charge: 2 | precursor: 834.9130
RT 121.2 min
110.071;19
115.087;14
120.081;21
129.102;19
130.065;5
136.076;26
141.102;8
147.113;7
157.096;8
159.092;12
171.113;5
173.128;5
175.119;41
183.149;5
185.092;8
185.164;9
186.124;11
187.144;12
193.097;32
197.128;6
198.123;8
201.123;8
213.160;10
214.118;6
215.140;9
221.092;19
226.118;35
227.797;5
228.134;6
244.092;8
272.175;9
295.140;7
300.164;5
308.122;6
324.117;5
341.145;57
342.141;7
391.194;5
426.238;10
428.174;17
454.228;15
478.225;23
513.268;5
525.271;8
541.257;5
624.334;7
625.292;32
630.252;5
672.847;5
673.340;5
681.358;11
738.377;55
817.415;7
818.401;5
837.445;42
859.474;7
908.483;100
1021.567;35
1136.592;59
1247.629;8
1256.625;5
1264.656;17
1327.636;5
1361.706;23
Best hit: GYSPQDIAVLFSTDR (near certain, 99%)
Molecular formula: C74H113N19O25
Monoisotopic mass: 1667.8155 Da
Mass error: -2.4 ppm
Explained intensity: 73%
Peaks accounted for: y1 +R = 175.119, y3 +TD = 391.194, y4 +S = 478.225, y5 +F = 625.292, y6 +L = 738.377, y7 +V = 837.445, y8 +A = 908.483, y9 +I = 1021.567, y10 +D = 1136.592, y11 +Q = 1264.656, y12 +P = 1361.706, y12^2 = 681.358, b2 +GY = 221.092, b3 +S = 308.122, y11-17 = 1247.629, y12-17^2 = 672.847, b6-18 = 630.252, a2 = 193.097, internal-SP-28 = 157.096, internal-AV = 171.113, internal-SP = 185.092, internal-VL-28 = 185.164, internal-PQ-28 = 198.123, internal-VL = 213.160, internal-PQ = 226.118, internal-QD = 244.092, internal-PQD = 341.145, internal-PQDI = 454.228, internal-PQDIAV = 624.334, imm. F = 120.081, imm. Y = 136.076

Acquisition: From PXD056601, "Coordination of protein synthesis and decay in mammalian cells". Source species: Mus musculus. Proteolysis: trypsin. Instrument: Orbitrap Exploris 480 (fragmentation by HCD).